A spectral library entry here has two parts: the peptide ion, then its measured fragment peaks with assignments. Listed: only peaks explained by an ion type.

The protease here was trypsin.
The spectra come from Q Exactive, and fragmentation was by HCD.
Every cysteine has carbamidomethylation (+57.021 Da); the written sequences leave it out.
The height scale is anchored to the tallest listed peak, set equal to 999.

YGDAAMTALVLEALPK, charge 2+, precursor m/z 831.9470
129.103	317	y1-H2O
136.076	999	imm(Y)
147.113	164	y1
215.140	136	internal-LE-CO
243.135	123	internal-LE
244.094	219	internal-GDA
244.167	614	y2
258.110	95	internal-DAA
315.131	184	internal-GDAA
336.120	665	b3
357.251	167	y3
379.163	104	a4
407.158	307	b4
428.290	130	y4
450.200	105	a5
478.194	192	b5
557.332	136	y5
609.235	106	b6
670.417	316	y6
769.485	280	y7
781.327	80	b8
882.567	287	y8
953.607	409	y9
1054.658	625	y10
1185.695	702	y11
1256.728	276	y12
Estimated confidence: 0.99